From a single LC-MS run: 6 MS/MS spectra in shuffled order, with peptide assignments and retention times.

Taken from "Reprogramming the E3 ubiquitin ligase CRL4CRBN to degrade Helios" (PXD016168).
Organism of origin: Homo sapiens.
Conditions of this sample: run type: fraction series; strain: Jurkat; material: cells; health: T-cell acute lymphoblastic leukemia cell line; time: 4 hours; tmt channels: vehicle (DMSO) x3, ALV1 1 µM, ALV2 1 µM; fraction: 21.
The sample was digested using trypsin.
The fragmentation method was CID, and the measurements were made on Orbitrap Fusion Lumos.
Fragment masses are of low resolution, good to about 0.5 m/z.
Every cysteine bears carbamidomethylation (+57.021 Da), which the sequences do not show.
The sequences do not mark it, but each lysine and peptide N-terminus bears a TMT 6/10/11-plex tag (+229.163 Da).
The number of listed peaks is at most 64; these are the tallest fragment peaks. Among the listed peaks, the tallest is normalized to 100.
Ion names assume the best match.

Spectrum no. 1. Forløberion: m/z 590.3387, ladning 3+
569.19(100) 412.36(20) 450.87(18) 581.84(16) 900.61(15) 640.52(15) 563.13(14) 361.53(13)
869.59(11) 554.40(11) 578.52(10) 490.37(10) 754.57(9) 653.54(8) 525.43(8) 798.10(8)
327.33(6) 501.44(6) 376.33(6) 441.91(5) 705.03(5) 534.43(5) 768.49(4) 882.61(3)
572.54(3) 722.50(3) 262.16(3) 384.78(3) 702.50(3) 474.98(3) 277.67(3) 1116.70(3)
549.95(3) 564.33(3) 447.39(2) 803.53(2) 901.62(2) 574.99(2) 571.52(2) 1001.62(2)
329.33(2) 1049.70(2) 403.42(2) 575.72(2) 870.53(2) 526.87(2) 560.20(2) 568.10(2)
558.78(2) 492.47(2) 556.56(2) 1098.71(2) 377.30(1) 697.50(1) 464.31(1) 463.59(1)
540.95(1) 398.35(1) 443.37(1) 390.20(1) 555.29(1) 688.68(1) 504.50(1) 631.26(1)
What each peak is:
y2 +SR 262.16
y4 +EV 490.37
y6 +LV 702.50
y7 +T 803.53
y8 +P 900.61
y8(2+) 450.87
y9 +T 1001.62
y9(2+) 501.44
y10 +S[Formyl] 1116.70
b3 +VPQ 554.40
b4 +V 653.54
b5 +S[Formyl] 768.49
b6 +T 869.59
b8(2+) +PT 534.43
b10(2+) +LV 640.52
b11(2+) +E 705.03
b12(2+) +V 754.57
b13(2+) +S 798.10
y8-H2O 882.61
y8-H2O(2+) 441.91
y10-H2O(2+) 549.95
b7-H2O(2+) 474.98
b8-H2O(2+) 525.43
b9-H2O(2+) 581.84
b3 13C 555.29
b6 13C 870.53
y8 13C 901.62
Putative peptide: VPQVS[Formyl]TPTLVEVSR
Assignment confidence: fairly high, 90%
Eluted at 131.7 min

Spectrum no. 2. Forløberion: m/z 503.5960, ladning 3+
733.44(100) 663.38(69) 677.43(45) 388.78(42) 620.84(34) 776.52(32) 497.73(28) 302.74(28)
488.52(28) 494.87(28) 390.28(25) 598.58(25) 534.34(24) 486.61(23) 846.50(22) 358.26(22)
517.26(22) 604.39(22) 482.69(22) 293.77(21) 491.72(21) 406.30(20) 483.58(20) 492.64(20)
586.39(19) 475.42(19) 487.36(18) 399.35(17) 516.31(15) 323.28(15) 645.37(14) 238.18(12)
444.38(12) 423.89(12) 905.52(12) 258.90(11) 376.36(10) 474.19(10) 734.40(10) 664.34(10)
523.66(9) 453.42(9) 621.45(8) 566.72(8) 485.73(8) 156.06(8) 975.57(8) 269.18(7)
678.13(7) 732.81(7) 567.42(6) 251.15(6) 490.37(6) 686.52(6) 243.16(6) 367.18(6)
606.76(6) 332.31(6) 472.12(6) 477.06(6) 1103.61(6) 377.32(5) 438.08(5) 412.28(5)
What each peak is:
y1 +H 156.06
y2 +L 269.18
y3 +H 406.30
y4 +Q 534.34
y5 +E 663.38
y5(2+) 332.31
y6 +L 776.52
y6(2+) 388.78
y7 +E 905.52
y7(2+) 453.42
b1 +C 390.28
b3 +IT 604.39
b4 +E 733.44
b5 +L 846.50
b5(2+) 423.89
b6 +E 975.57
b6(2+) 488.52
b7 +Q 1103.61
b8(2+) +H 620.84
b9(2+) +L 677.43
y2-H2O 251.15
y4-H2O 516.31
y4-NH3 517.26
y5-H2O 645.37
y5-H2O(2+) 323.28
y7-H2O(2+) 444.38
y8-H2O(2+) 494.87
b3-H2O 586.39
a2 475.42
y7(3+) or b3(2+) 302.74
precursor-H2O(3+) 497.73
y5 13C 664.34
b4 13C 734.40
Putative peptide: CITELEQHLH
Assignment confidence: high, 99%
Eluted at 72.0 min

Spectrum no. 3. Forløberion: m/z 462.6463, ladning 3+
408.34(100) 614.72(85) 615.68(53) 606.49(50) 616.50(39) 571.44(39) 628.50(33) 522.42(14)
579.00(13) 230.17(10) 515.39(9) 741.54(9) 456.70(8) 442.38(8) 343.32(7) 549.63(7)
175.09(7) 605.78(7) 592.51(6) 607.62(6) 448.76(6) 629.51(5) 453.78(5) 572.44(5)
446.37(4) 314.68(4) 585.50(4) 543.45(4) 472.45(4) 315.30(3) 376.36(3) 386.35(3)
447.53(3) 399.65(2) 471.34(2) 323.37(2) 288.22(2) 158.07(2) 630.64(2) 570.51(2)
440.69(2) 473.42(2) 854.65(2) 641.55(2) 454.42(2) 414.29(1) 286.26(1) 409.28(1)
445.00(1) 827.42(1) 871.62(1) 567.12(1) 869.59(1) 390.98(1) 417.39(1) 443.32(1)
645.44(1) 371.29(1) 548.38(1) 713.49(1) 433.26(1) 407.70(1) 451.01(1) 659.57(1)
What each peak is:
y1 +R 175.09
y3(2+) +LK 323.37
y5(2+) +GI 408.34
y7(2+) +VE 522.42
b1 +I 343.32
b2 +V 442.38
b3 +E 571.44
b4 +G 628.50
b4(2+) 314.68
b5 +I 741.54
b7(2+) +LK 606.49
y2-NH3 515.39
a3 543.45
precursor-H2O(3+) 456.70
b2 13C 443.32
b3 13C 572.44
b4 13C 629.51
Putative peptide: IVEGILKR
Assignment confidence: high, 99%
Eluted at 92.0 min

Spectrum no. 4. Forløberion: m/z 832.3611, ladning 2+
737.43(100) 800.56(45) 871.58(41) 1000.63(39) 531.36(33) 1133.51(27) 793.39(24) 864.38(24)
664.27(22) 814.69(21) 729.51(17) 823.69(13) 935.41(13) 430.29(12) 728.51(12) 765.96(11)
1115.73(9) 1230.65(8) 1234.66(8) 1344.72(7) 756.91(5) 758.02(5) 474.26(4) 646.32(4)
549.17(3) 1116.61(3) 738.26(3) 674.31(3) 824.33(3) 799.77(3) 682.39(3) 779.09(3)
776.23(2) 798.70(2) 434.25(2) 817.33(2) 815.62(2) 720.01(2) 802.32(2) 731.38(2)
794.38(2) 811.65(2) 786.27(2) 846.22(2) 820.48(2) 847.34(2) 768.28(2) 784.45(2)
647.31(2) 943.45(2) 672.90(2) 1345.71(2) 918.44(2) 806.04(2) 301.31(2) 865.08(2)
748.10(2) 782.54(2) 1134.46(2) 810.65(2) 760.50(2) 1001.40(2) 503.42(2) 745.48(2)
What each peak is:
y4 434.25
y5 +D 549.17
y6 +D 664.27
y7 +E 793.39
y8 +A 864.38
y9 +A 935.41
y11 +PT 1133.51
y12 +T 1234.66
b1 +A 301.31
b2 +E 430.29
b3 +T 531.36
b5 +PT 729.51
b6 +A 800.56
b7 +A 871.58
b8 +E 1000.63
b9 +D 1115.73
b10 +D 1230.65
b11 +N 1344.72
y6-H2O 646.32
y7-NH3 776.23
b6-H2O 782.54
a3 503.42
precursor-H2O(2+) 823.69
y7 13C 794.38
b9 13C 1116.61
y11 13C 1134.46
Putative peptide: AETPTAAEDDNEGD
Assignment confidence: high, 99%
Eluted at 20.0 min

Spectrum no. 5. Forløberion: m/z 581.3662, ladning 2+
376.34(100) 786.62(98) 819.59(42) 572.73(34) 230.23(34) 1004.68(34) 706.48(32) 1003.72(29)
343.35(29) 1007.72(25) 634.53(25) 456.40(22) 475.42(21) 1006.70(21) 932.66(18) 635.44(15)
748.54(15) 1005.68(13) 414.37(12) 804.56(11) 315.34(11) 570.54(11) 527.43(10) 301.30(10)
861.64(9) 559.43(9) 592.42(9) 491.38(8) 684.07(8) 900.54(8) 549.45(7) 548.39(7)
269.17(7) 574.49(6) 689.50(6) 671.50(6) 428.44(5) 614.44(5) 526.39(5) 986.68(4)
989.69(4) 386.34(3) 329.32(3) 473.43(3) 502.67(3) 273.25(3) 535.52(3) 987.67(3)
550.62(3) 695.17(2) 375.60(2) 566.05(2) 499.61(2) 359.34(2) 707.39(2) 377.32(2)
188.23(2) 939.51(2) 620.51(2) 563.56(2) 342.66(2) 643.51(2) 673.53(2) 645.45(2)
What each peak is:
y1 +K 376.34
y2 +D 491.38
y3 +G 548.39
y4 +S 635.44
y5 +L 748.54
y6 +I 861.64
b1 +A 301.30
b2 +I 414.37
b3 +L 527.43
b4 +S 614.44
b5 +G 671.50
b6 +D 786.62
y1-NH3 359.34
y2-H2O 473.43
a1 273.25
a2 386.34
precursor-H2O(2+) 572.73
y1 13C 377.32
Putative peptide: AILSGDK
Assignment confidence: high, 99%
Eluted at 56.8 min

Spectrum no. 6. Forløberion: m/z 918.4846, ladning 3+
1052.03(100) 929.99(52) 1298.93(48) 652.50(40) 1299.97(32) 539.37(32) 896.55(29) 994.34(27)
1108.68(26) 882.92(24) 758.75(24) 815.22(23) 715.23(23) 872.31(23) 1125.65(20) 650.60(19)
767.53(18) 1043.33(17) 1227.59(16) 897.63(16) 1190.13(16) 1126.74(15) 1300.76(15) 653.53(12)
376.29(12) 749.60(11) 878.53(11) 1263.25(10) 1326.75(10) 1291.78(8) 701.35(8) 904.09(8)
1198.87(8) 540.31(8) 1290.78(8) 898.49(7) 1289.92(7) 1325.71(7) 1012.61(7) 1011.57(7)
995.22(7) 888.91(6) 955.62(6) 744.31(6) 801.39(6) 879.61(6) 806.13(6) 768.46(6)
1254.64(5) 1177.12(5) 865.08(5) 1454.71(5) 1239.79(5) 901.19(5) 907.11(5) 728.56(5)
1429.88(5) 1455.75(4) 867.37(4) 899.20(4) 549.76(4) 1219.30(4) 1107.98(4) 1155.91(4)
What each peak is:
y1 +K 376.29
y2 +Y 539.37
y3 +I 652.50
y4 +D 767.53
y5 +E 896.55
y6 +D 1011.57
y7 +N 1125.65
y9 +SI 1325.71
y10 +E 1454.71
y19(2+) 1227.59
b5 728.56
b10(2+) 650.60
b11(2+) +E 715.23
b12(2+) +S 758.75
b13(2+) +I 815.22
b14(2+) +N 872.31
b16(2+) +DE 994.34
y5-H2O 878.53
b7-NH3 955.62
b13-H2O(2+) 806.13
b12-H2O(2+) or y4-H2O 749.60
y2 13C 540.31
y3 13C 653.53
y4 13C 768.46
y5 13C 897.63
y7 13C 1126.74
y10 13C 1455.75
Putative peptide: ATGIRPFPTEESINDEDIYK
Assignment confidence: high, 99%
Eluted at 130.8 min